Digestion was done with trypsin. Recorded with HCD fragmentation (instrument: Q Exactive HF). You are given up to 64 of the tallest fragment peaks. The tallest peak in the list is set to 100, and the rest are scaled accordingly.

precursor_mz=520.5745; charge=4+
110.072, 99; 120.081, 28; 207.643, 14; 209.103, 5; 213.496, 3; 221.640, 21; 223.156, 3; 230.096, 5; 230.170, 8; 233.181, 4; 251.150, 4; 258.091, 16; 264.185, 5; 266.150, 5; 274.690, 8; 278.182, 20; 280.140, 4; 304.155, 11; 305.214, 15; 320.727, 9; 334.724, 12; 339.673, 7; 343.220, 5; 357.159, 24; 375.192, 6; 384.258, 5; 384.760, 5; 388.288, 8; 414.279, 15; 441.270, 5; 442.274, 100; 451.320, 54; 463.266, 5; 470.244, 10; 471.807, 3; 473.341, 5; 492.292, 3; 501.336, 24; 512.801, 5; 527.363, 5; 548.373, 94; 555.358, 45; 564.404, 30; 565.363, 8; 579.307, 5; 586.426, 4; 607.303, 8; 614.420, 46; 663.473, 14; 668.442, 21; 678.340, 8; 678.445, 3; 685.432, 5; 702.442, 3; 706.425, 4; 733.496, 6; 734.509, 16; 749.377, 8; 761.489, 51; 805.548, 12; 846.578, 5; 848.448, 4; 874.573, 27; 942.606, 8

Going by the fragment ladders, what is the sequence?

The 4+ precursor at m/z 520.5745 corresponds to a neutral mass of 2078.269 Da.

y series, reading in from the C-terminus, initial value water plus a proton (19.018):
y1 451.320: +432.302 = K(+304.21)
y2 564.404: +113.084 = L/I
y3 663.473: +99.069 = V
y4 734.509: +71.036 = A
y5 805.548: +71.039 = A
y6 942.606: +137.058 = H
Step from the last y ion to MH+: 1136.67 = a gap, not read here

b-ion series, N-terminus onward, starting at 1.007 (a proton):
b1 442.274: +441.267 = H with the terminal +304.21
b2 555.358: +113.084 = L/I
b3 668.442: +113.084 = L/I

Between the cleavages of b 668.442 and y 942.606, by the precursor mass: 469.24 = a gap, not read here

These singly charged ions give only part of the sequence: [TMTpro]-HLL{469.24}HAAVLK[TMTpro]. I and L are not distinguished.

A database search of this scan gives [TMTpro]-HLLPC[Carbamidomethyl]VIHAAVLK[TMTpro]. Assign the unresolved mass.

The gap of 469.24 is PC[Carbamidomethyl]VI, calculated 469.236.
The peptide's calculated mass is 2078.268 Da.

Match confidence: firm, 99%
Marked peaks: y1 at 451.32; y2 at 564.40; y3 at 663.47; y4 at 734.51; y5 at 805.55; y6 at 942.61; y6^2 at 471.81; y10^2 at 706.43; b1 at 442.27; b1^2 at 221.64; b2 at 555.36; b2^2 at 278.18; b3 at 668.44; b3^2 at 334.72; b5^2 at 463.27; b6^2 at 512.80; a1 at 414.28; a2 at 527.36; int(HA) at 209.10; int(IH-CO) at 223.16; int(PC[Carbamidomethyl]-CO) at 230.10; int(IH) at 251.15; int(PC[Carbamidomethyl]) at 258.09; int(HAA) at 280.14; int(PC[Carbamidomethyl]V) at 357.16; int(LPC[Carbamidomethyl]V) at 470.24; int(PC[Carbamidomethyl]VIH) at 607.30; int(PC[Carbamidomethyl]VIHA) at 678.34; Imm-H at 110.07; cleaved tag at 305.21